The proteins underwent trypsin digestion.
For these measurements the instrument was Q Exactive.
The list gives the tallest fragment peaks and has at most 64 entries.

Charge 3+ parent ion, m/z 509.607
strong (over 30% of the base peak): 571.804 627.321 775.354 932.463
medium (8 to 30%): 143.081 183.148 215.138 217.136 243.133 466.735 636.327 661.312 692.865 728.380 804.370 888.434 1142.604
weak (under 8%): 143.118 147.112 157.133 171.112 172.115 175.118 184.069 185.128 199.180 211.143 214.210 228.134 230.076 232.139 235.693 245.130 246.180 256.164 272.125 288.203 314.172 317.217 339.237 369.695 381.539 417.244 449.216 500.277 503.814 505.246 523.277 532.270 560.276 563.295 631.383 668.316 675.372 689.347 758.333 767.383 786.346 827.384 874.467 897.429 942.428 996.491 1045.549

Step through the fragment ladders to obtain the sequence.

Precursor record: m/z 509.607 | charge 3+ | neutral mass 1525.799 Da.

y ladder, starting at 19.018 for water plus a proton, read from the C-terminus:
y1 147.112: +128.094 = K
y2 246.180: +99.068 = V
y3 317.217: +71.037 = A
y? 689.347: +372.130 = a gap, left open
y? 804.370: +115.023 = D
y? 932.463: +128.093 = K
y? 1045.549: +113.086 = L/I
y? 1142.604: +97.055 = P
Spacing between the final y ion and MH+: 384.20 = a gap, left open

b series, N-terminal end first, starting from the mass of a proton (1.007):
b2 143.081: +142.074 = maybe A + A
b3 256.164: +113.083 = L/I

Between the cleavages of b 256.164 and y 1142.604, by the precursor mass: 129.05 = E

Result: [142.074]LEPLKD[372.130]AVK, incomplete where a mass is shown. Any L could be I.

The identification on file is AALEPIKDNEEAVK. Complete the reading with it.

- AA: calculated 142.074, observed 142.074
- NEE: calculated 372.128, observed 372.130
The peptide's calculated mass is 1525.799 Da.

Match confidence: firm, 99%
Fragment assignments: 143.081 -> b2 | 143.118 -> int(AV-CO) | 147.112 -> y1 | 157.133 -> int(AL-CO) | 171.112 -> int(AV) | 183.148 -> int(PI-CO) | 185.128 -> int(AL) | 211.143 -> int(PI) | 215.138 -> int(LE-CO) | 230.076 -> int(DN) | 243.133 -> int(LE) | 246.180 -> y2 | 256.164 -> b3 | 314.172 -> int(ALE) | 317.217 -> y3 | 339.237 -> int(PIK) | 466.735 -> y8(2+) | 523.277 -> y9(2+) | 532.270 -> b10-H2O(2+) | 563.295 -> y10-NH3(2+) | 571.804 -> y10(2+) | 627.321 -> y11-H2O(2+) | 636.327 -> y11(2+) | 689.347 -> y6 | 692.865 -> y12(2+) | 728.380 -> y13(2+) | 804.370 -> y7 | 932.463 -> y8 | 1045.549 -> y9 | 1142.604 -> y10